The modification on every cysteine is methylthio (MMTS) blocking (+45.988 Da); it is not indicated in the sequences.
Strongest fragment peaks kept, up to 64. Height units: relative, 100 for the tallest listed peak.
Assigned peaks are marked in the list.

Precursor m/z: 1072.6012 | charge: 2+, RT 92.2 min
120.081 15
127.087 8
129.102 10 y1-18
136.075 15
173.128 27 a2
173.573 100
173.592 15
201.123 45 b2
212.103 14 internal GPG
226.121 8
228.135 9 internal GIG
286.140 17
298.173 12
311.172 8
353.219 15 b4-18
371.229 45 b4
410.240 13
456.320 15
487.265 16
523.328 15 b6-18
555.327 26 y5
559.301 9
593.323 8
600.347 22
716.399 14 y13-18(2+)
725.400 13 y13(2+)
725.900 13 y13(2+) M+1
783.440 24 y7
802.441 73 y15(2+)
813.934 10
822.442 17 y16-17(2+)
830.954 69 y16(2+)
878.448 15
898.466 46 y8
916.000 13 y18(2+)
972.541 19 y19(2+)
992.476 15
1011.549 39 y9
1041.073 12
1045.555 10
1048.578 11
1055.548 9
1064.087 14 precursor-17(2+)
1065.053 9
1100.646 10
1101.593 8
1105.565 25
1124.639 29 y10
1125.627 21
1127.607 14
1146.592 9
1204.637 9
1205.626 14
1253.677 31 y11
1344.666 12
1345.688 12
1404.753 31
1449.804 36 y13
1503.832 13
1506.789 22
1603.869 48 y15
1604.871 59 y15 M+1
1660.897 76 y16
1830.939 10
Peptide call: TVLGIGPGPVELIDEVTGHLK
Confidence: very strong, 99%
Taxon: Mus musculus
Neutral mass: 2143.188 Da

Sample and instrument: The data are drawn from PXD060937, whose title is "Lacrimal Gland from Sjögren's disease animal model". The origin of the sample is Mus musculus. The study compares the lacrimal gland proteome of a mouse model of Sjögren's disease and aqueous-deficient dry eye with wild-type control mice. Lacrimal glands from 38-week-old male NOD-derived NOR/LtJ mice and age- and sex-matched BALB/c controls were analysed by label-free quantitative proteomics. The sample: material: lacrimal gland; strain: BALB/c; health: healthy control; time: 38 weeks of age; extract: urea lysate, S-Trap tryptic digest. Protease: trypsin. Measured on Orbitrap Fusion ETD (HCD).